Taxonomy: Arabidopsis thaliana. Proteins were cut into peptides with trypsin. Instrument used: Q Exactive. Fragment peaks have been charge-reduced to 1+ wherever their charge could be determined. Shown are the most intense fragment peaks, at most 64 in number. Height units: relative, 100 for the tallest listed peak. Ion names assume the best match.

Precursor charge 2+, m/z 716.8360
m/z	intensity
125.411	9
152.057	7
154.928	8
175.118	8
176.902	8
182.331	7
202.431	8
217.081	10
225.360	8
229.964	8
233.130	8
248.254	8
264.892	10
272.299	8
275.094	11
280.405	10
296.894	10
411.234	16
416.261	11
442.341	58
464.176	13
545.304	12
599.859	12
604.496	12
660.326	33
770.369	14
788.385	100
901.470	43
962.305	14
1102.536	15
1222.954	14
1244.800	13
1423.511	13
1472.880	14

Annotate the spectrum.
175.118 y1 +R, 416.261 y3 +LQ, 545.304 y4 +E, 660.326 y5 +D, 788.385 y6 +Q, 901.470 y7 +I, 1102.536 y9 +NS, 217.081 b2 +SE, 770.369 y6-H2O

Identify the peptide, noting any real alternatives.
SENNSIQDELQR
Conf.: 99%
Could also be: none